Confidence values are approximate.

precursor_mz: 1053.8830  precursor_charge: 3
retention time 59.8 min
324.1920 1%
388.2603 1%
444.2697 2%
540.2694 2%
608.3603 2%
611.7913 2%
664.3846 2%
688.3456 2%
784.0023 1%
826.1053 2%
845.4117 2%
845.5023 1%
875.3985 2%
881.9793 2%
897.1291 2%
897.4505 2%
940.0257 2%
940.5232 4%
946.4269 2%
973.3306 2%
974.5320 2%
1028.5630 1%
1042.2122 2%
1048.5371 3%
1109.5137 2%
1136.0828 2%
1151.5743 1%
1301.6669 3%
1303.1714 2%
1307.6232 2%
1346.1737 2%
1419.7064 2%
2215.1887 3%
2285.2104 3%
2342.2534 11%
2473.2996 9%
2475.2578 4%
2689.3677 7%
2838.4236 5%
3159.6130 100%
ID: [Gln->pyro-Glu]-QLVFSEMGAYATHNVSNIKLENNSIIVGK - probable
Modified residues: cyclisation to pyroglutamate on the N-terminus; Monoisotopic mass: 3158.6070 Da; Precursor error: +6.4 ppm; Bonds covered: 9 of 28; From protein: Uncharacterized protein (D1632_15940, A0A3M7LA08); Taxon: Chryseobacterium nematophagum; Precursor neutral mass: 3158.627 Da
Matched peaks:
m/z 324.19: b3
m/z 875.40: b8
m/z 940.03: y17++
m/z 940.52: y17++ iso1
m/z 946.43: b9
m/z 1109.51: b10
m/z 1301.67: y24++
m/z 1307.62: b24-NH3++
m/z 2285.21: y21
m/z 2342.25: y22
m/z 2473.30: y23
m/z 2689.37: y25
m/z 3159.61: precursor

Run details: The sample material stems from Chryseobacterium nematophagum. Conditions of this sample: material: culture supernatant (secreted proteins); genotype: wild type; time: overnight culture; extract: TCA precipitation. Proteolysis: trypsin. Acquisition was done on timsTOF HT.